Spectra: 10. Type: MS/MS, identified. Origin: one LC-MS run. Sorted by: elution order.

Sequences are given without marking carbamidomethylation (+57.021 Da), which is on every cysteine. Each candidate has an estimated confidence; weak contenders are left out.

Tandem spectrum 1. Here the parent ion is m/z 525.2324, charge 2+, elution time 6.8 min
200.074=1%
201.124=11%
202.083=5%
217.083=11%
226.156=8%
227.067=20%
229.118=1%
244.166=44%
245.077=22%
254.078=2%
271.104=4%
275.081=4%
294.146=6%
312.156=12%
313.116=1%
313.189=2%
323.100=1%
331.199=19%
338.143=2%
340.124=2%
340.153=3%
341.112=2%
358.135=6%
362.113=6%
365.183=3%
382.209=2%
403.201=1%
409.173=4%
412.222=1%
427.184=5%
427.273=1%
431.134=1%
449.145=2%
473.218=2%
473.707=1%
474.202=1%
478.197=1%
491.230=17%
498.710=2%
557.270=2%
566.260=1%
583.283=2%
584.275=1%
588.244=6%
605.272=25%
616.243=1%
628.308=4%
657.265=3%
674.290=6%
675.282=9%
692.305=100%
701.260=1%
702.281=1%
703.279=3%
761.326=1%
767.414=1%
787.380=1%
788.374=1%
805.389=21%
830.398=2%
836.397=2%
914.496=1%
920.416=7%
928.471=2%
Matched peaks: 244.166 is y2 +PK; 331.199 is y3 +S; 491.230 is y4 +C; 605.272 is y5 +N; 692.305 is y6 +S; 805.389 is y7 +I; 403.201 is y7²⁺; 920.416 is y8 +D; 245.077 is b2 +ED; 226.156 is y2-H2O; 313.189 is y3-H2O; 473.218 is y4-H2O; 474.202 is y4-NH3; 588.244 is y5-NH3; 674.290 is y6-H2O; 675.282 is y6-NH3; 338.143 is y6-NH3²⁺; 787.380 is y7-H2O; 227.067 is b2-H2O; 340.153 is b3-H2O; 427.184 is b4-H2O; 701.260 is b6-H2O; 217.083 is a2; 201.124 is int(IS); 202.083 is int(SN); 229.118 is int(DI); 275.081 is int(NC); 362.113 is int(SNC); 449.145 is int(SNCS)
Peptide call: EDISNCSPK (very strong, 99%)
Monoisotopic mass: 1048.4495 Da
Protein match: Insecticyanin-A-like (LOC113514606, A0ABM3MYY2)
Residues the ladder does not order: P8-K9

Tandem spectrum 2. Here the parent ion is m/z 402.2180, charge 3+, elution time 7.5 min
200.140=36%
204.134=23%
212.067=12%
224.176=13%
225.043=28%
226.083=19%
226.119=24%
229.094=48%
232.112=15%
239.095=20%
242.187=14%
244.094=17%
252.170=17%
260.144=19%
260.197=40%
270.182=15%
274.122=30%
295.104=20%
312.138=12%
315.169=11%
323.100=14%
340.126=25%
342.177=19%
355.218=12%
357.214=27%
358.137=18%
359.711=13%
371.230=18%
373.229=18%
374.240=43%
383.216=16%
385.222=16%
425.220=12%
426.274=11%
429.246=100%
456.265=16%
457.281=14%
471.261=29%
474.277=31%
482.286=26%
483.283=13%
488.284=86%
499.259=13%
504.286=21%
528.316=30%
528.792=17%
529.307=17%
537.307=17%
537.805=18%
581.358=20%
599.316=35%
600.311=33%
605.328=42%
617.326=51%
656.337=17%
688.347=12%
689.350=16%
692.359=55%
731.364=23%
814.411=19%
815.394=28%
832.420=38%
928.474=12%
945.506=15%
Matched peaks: 260.197 is y2 +IK; 374.240 is y3 +N; 488.284 is y4 +N; 617.326 is y5 +E; 731.364 is y6 +N; 832.420 is y7 +T; 945.506 is y8 +L; 537.307 is y9²⁺ +K; 260.144 is b2 +MK; 373.229 is b3 +L; 474.277 is b4 +T; 242.187 is y2-H2O; 357.214 is y3-NH3; 471.261 is y4-NH3; 599.316 is y5-H2O; 814.411 is y7-H2O; 815.394 is y7-NH3; 928.474 is y8-NH3; 528.792 is y9-NH3²⁺; 355.218 is b3-H2O; 456.265 is b4-H2O; 340.126 is int(NEN-H2O); 342.177 is int(NNI); 358.137 is int(NEN); 457.281 is int(KLTN); 537.805 is y9²⁺ isotope
Peptide call: MKLTNENNIK (very strong, 99%)
Monoisotopic mass: 1203.6282 Da
Protein match: Basic juvenile hormone-suppressible protein 1 (LOC113509921, A0A6J1WF64)
Residues the ladder does not order: I9-K10

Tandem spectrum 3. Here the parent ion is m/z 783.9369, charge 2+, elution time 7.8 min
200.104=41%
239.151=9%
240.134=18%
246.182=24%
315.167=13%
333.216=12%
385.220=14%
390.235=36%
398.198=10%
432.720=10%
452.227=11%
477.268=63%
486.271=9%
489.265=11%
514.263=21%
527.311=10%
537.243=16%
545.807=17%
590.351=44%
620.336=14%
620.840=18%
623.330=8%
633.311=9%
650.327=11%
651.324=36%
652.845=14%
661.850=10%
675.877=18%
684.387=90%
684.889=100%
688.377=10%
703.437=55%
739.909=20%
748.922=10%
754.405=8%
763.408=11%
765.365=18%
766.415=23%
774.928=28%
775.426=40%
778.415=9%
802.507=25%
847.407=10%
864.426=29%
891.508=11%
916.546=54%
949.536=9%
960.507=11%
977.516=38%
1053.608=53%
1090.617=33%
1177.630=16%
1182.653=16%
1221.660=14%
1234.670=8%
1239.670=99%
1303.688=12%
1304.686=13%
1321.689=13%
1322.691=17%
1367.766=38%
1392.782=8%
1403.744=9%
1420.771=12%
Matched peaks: 246.182 is y2 +VK; 333.216 is y3 +S; 390.235 is y4 +G; 477.268 is y5 +S; 590.351 is y6 +L; 703.437 is y7 +L; 802.507 is y8 +V; 916.546 is y9 +N; 1053.608 is y10 +H; 527.311 is y10²⁺; 1182.653 is y11 +E; 1239.670 is y12 +G; 620.336 is y12²⁺; 1367.766 is y13 +K; 684.387 is y13²⁺; 200.104 is b2 +AQ; 385.220 is b4 +KG; 514.263 is b5 +E; 651.324 is b6 +H; 765.365 is b7 +N; 864.426 is b8 +V; 432.720 is b8²⁺; 977.516 is b9 +L; 489.265 is b9²⁺; 545.807 is b10²⁺ +L; 1177.630 is b11 +S; 1234.670 is b12 +G; 1321.689 is b13 +S; 1420.771 is b14 +V; 1221.660 is y12-H2O; 675.877 is y13-NH3²⁺; 739.909 is y14-NH3²⁺; 633.311 is b6-H2O; 847.407 is b8-NH3; 1303.688 is b13-H2O; 1403.744 is b14-NH3; 486.271 is a5; 623.330 is a6; 774.928 is precursor-H2O²⁺; 775.426 is precursor-NH3²⁺; 315.167 is int(KGE); 452.227 is int(KGEH); 620.840 is y12²⁺ isotope; 684.889 is y13²⁺ isotope; 1304.686 is b13-H2O isotope; 1322.691 is b13 isotope
Peptide call: AQKGEHNVLLSGSVK (very strong, 99%)
Monoisotopic mass: 1565.8526 Da
Protein match: Apolipophorin isoform X1 (LOC113521068, A0A6J1X726)
Residues the ladder does not order: A1-Q2

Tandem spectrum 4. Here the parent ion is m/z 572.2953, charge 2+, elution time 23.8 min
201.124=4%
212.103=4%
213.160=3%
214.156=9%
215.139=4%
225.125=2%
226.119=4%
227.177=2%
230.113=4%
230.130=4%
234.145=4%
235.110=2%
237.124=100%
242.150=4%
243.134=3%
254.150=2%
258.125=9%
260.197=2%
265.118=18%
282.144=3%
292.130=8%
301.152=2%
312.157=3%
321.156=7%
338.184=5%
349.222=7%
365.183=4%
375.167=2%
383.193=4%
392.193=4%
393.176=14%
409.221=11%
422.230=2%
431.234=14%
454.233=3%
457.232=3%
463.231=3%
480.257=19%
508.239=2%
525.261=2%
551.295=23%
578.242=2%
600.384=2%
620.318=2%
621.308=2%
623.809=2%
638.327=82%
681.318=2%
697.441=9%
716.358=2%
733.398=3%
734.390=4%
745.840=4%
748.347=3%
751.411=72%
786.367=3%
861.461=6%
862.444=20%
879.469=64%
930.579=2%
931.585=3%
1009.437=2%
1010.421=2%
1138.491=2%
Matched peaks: 338.184 is y2 +YR; 409.221 is y3 +A; 480.257 is y4 +A; 551.295 is y5 +A; 638.327 is y6 +S; 751.411 is y7 +L; 879.469 is y8 +Q; 265.118 is b2 +TY; 393.176 is b3 +Q; 321.156 is y2-NH3; 392.193 is y3-NH3; 463.231 is y4-NH3; 620.318 is y6-H2O; 733.398 is y7-H2O; 734.390 is y7-NH3; 861.461 is y8-H2O; 862.444 is y8-NH3; 431.234 is y8-H2O²⁺; 375.167 is b3-H2O; 237.124 is a2; 365.183 is a3; 201.124 is int(LS); 212.103 is int(SAA-H2O); 214.156 is int(QL-CO); 230.113 is int(SAA); 235.110 is int(AY); 242.150 is int(QL); 292.130 is int(YQ); 301.152 is int(SAAA)
Peptide call: TYQLSAAAYR (very strong, 99%)
Monoisotopic mass: 1142.5720 Da
Protein match: Digestive cysteine proteinase 1 (LOC113515318, A0ABM3N7E4)
Residues the ladder does not order: T1-Y2, Y9-R10

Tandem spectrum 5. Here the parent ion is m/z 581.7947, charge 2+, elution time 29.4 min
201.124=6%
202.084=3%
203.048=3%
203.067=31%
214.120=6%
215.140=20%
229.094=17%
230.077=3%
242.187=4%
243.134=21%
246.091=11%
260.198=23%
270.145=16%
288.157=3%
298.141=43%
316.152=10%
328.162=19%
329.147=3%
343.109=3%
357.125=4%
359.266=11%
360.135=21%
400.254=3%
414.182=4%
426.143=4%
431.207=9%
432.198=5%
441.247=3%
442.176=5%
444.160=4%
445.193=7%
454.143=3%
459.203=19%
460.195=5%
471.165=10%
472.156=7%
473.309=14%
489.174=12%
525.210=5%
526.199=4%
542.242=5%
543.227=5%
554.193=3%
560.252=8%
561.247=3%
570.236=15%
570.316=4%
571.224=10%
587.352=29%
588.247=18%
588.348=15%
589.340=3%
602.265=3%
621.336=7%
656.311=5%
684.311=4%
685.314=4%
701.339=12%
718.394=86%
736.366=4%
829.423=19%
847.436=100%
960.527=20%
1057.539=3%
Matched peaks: 260.198 is y2 +IK; 359.266 is y3 +V; 473.309 is y4 +N; 587.352 is y5 +N; 718.394 is y6 +M; 847.436 is y7 +E; 960.527 is y8 +L; 203.067 is b2 +DS; 316.152 is b3 +L; 445.193 is b4 +E; 242.187 is y2-H2O; 829.423 is y7-H2O; 298.141 is b3-H2O; 288.157 is a3; 201.124 is int(SL); 214.120 is int(NV); 215.140 is int(LE-CO); 229.094 is int(NN); 243.134 is int(LE); 246.091 is int(MN); 328.162 is int(NNV); 360.135 is int(MNN); 441.247 is int(NNVI); 459.203 is int(MNNV); 489.174 is int(EMNN)
Peptide call: DSLEMNNVIK (very strong, 99%)
Monoisotopic mass: 1161.5700 Da
Protein match: Basic juvenile hormone-suppressible protein 1 (LOC113509921, A0A6J1WF64)
Residues the ladder does not order: D1-S2, I9-K10

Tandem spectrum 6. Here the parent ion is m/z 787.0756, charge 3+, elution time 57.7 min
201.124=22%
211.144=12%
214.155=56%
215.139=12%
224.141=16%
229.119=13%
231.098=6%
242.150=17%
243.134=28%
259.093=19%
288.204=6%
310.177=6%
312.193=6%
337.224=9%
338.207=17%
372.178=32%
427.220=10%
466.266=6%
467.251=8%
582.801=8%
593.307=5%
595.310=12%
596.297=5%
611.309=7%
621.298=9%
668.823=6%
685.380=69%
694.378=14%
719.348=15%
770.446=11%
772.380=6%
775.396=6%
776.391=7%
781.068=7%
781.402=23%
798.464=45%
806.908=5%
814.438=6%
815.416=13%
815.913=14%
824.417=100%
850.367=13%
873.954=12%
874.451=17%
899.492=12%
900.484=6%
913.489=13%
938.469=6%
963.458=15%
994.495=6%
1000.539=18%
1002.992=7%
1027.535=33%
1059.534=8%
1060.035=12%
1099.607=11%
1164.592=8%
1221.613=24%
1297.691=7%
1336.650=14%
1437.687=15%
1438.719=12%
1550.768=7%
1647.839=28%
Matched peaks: 288.204 is y2 +IR; 685.380 is y5 +PWN; 798.464 is y6 +L; 913.489 is y7 +D; 1027.535 is y8 +N; 1164.592 is y9 +H; 582.801 is y9²⁺; 1221.613 is y10 +G; 611.309 is y10²⁺; 1336.650 is y11 +D; 668.823 is y11²⁺; 1437.687 is y12 +T; 719.348 is y12²⁺; 1550.768 is y13 +L; 1647.839 is y14 +P; 824.417 is y14²⁺; 873.954 is y15²⁺ +V; 938.469 is y16²⁺ +E; 1002.992 is y17²⁺ +E; 1059.534 is y18²⁺ +L; 242.150 is b2 +QI; 815.416 is y14-H2O²⁺; 224.141 is b2-H2O; 337.224 is b3-H2O; 338.207 is b3-NH3; 466.266 is b4-H2O; 467.251 is b4-NH3; 595.310 is b5-H2O; 596.297 is b5-NH3; 694.378 is b6-H2O; 772.380 is b14-H2O²⁺; 214.155 is a2; 781.068 is precursor-H2O³⁺; 781.402 is precursor-NH3³⁺; 201.124 is int(EV-CO); 211.144 is int(PL); 215.139 is int(LT); 229.119 is int(EV); 231.098 is int(EE-CO); 243.134 is int(LE); 259.093 is int(EE); 312.193 is int(PLT); 372.178 is int(LEE); 427.220 is int(PLTD); 621.298 is int(PLTDGH); 815.913 is y14-H2O²⁺ isotope; 874.451 is y15²⁺ isotope; 1060.035 is y18²⁺ isotope
Peptide call: QILEEVPLTDGHNDLPWNIR (very strong, 99%)
Monoisotopic mass: 2358.1968 Da
Protein match: Dipeptidase (LOC113517853, A0ABM3MJ15)
Residues the ladder does not order: Q1-I2, P16-N18, I19-R20

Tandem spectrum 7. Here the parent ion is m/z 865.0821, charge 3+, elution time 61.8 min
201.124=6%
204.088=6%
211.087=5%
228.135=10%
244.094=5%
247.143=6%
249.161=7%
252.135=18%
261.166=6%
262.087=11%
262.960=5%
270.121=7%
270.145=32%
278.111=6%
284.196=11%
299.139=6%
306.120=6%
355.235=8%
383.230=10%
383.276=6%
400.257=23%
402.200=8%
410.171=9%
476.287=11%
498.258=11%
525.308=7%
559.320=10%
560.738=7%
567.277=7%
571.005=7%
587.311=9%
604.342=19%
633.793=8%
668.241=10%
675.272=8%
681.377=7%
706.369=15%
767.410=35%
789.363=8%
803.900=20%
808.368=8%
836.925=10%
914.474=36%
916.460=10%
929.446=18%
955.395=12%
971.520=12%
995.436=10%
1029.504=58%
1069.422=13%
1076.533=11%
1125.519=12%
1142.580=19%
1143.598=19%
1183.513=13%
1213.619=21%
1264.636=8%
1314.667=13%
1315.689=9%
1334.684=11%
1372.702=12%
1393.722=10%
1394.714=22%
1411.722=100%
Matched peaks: 476.287 is y4; 604.342 is y5 +Q; 767.410 is y6 +Y; 914.474 is y7 +F; 1029.504 is y8 +D; 1142.580 is y9 +L; 1213.619 is y10 +A; 1314.667 is y11 +T; 1411.722 is y12 +P; 706.369 is y12²⁺; 402.200 is b4; 955.395 is b8; 1069.422 is b9 +N; 587.311 is y5-NH3; 1393.722 is y12-H2O; 1394.714 is y12-NH3; 270.145 is b3-H2O; 201.124 is int(SI); 228.135 is int(IN); 244.094 is int(EN); 262.087 is int(NM[Oxidation]); 278.111 is int(NY); 383.230 is int(IPTA); 498.258 is int(PTALD)
Peptide call: SSINYENM[Oxidation]NIPTALDFYQTSLR (very strong, 99%)
Monoisotopic mass: 2592.2166 Da
Protein match: Arylphorin (LOC113516268, Q24995)
Residues the ladder does not order: S1-N4, Y5-M8, T19-R22

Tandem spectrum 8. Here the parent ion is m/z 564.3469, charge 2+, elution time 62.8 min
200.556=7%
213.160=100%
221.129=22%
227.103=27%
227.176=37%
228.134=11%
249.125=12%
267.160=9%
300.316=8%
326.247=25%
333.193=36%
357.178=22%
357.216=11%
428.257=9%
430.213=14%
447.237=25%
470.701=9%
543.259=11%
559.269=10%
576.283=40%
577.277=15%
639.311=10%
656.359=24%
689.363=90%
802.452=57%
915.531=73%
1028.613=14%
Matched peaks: 333.193 is y2 +WK; 447.237 is y3 +N; 576.283 is y4 +E; 689.363 is y5 +L; 802.452 is y6 +L; 915.531 is y7 +L; 1028.613 is y8 +L; 213.160 is b2 +VL; 326.247 is b3 +L; 430.213 is y3-NH3; 227.176 is int(LL); 357.178 is int(LEN); 543.259 is int(LENW)
Peptide call: VLLLLENWK (very strong, 99%)
Monoisotopic mass: 1126.6750 Da
Residues the ladder does not order: W8-K9

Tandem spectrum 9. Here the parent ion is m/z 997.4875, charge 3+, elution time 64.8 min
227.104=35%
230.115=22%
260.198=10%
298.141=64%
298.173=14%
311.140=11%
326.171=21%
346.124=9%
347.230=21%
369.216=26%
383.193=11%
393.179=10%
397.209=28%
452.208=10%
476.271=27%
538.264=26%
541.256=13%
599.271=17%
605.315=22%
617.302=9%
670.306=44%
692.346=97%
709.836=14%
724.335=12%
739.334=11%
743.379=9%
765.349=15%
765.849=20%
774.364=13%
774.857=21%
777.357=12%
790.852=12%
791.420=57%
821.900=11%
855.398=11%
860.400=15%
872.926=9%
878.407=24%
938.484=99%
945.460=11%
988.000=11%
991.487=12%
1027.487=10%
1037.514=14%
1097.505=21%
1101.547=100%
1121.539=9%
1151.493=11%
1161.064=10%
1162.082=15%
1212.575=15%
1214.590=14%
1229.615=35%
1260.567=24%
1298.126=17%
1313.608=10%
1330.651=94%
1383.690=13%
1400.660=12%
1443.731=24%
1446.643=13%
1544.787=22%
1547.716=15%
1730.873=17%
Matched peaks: 260.198 is y2 +LK; 347.230 is y3 +S; 476.271 is y4 +E; 605.315 is y5 +E; 692.346 is y6 +S; 791.420 is y7 +V; 938.484 is y8 +F; 1101.547 is y9 +Y; 1229.615 is y10 +Q; 1330.651 is y11 +T; 1443.731 is y12 +I; 1544.787 is y13 +T; 1730.873 is y14 +W; 1161.064 is y19²⁺; 298.141 is b3 +APE; 397.209 is b4 +V; 541.256 is b6 +GS; 670.306 is b7 +E; 1097.505 is b11; 1260.567 is b12 +Y; 1446.643 is b13 +W; 1547.716 is b14 +T; 774.364 is b14²⁺; 945.460 is b17²⁺ +ITQ; 1212.575 is y10-NH3; 1313.608 is y11-NH3; 765.349 is b14-H2O²⁺; 765.849 is b14-NH3²⁺; 821.900 is b15-H2O²⁺; 369.216 is a4; 991.487 is precursor-H2O³⁺; 227.104 is int(PE); 230.115 is int(TQ); 311.140 is int(YF); 326.171 is int(PEV); 346.124 is int(SEE); 383.193 is int(PEVG); 393.179 is int(TQY); 538.264 is int(QYFV); 599.271 is int(PEVGSE); 777.357 is int(PSKDYW)
Peptide call: APEVGSEPSKDYWTITQYFVSEESLK (very strong, 99%)
Monoisotopic mass: 2989.4233 Da
Protein match: Uncharacterized protein LOC116413722 (LOC116413722, A0ABM3MYQ1)
Residues the ladder does not order: A1-E3, G5-S6, P8-D11, L25-K26

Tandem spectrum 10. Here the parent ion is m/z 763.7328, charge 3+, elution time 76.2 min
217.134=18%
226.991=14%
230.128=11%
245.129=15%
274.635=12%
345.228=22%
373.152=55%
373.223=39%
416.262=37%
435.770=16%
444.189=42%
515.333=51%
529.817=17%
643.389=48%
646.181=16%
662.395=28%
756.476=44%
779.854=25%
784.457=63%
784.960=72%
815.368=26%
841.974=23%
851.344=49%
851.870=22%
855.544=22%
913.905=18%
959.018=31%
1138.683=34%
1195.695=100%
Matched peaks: 345.228 is y3 +GLR; 416.262 is y4 +A; 515.333 is y5 +V; 643.389 is y6 +Q; 756.476 is y7 +L; 855.544 is y8 +V; 1138.683 is y10 +PW; 1195.695 is y11 +G; 662.395 is y12²⁺ +K; 784.457 is y14²⁺ +PF; 841.974 is y15²⁺ +D; 959.018 is y17²⁺ +AY; 373.152 is b3 +DAW; 444.189 is b4 +A; 217.134 is int(PF-CO); 245.129 is int(PF); 373.223 is int(PFK); 784.960 is y14²⁺ isotope
Peptide call: DAWAYDPFKGPWVLQVAGLR (very strong, 99%)
Monoisotopic mass: 2288.1742 Da
Residues the ladder does not order: D1-W3, P7-F8, P11-W12, G18-R20

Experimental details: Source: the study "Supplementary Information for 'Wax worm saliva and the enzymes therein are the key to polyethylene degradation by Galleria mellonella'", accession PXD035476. The sample comes from Galleria mellonella. Recorded for this sample: material: saliva; time: larva; medium: beeswax. Digested with trypsin. Acquisition instrument: Q Exactive HF.